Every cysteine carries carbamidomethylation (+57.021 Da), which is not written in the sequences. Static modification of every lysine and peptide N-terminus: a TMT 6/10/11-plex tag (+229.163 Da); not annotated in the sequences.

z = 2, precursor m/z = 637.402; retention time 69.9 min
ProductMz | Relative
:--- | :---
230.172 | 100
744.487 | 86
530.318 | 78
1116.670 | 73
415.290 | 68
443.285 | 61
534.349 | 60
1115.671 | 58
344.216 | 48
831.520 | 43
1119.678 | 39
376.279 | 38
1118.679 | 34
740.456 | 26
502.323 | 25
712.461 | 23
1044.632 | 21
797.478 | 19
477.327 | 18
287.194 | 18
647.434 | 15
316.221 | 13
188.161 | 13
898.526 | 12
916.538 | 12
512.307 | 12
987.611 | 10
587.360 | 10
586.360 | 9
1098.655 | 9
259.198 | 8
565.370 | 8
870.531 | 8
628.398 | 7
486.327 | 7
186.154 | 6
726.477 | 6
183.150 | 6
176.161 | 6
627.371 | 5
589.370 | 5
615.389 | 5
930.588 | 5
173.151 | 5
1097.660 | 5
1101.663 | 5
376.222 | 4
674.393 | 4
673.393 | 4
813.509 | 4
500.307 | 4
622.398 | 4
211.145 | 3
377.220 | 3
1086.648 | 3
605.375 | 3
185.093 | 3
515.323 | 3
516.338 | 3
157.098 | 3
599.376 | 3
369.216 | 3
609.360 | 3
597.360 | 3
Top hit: GGVSPLGTK
How sure: firm
Modified residues: only the fixed ones; Elemental formula: C51[13C]8H102N12[15N]2O16; Calculated monoisotopic mass: 1272.7807 Da; Share of listed intensity explained: 70%; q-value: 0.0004; Protein match: Cys-tRNA(Pro)/Cys-tRNA(Cys) deacylase (Dhaf_4879, B8G0D7); Species: Desulfitobacterium hafniense; Observed mass: 1272.789 Da; Stretches of unproven order: none
Ion assignments:
whole tag 230.172
y5 744.487
b4 530.318
a3 415.290
b3 443.285
y3 534.349
b2 344.216
y6 831.520
y1 376.279
b6 740.456
a4 502.323
a6 712.461
b7 797.478
y2 477.327
b1 287.194
y4 647.434
a2 316.221
b8 898.526
b4-H2O 512.307
y8 987.611
a1 259.198
a8 870.531
precursor-H2O^2 628.398
y5-H2O 726.477
PL-CO internal 183.150
b5 627.371
y7 930.588
y6-H2O 813.509
PL internal 211.145
SP internal 185.093
y3-H2O 516.338
GV internal 157.098
a5 599.376
PLGT internal 369.216
b5-H2O 609.360

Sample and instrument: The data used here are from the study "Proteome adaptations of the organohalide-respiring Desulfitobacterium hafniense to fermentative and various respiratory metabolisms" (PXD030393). The sample material stems from Desulfitobacterium hafniense DCB-2. Desulfitobacterium hafniense strain DCB-2 was grown in six conditions (pyruvate fermentation and five respiratory combinations of electron donors: pyruvate, lactate, H2; and acceptors: fumarate, the organohalide 3-chloro-4-hydroxyphenylacetate) to identify proteins linked to each energy metabolism. Triplicate cultures (18 samples) were split over two TMT10plex sets with a pooled bridge channel, each set fractionated into 12 OFF-Gel fractions. Sample conditions: strain: DCB-2; material: cells; extract: OFF-Gel peptide fraction; fraction: 12. Protease used: trypsin. Instrument used: Orbitrap Fusion Lumos. Fragmentation used: HCD.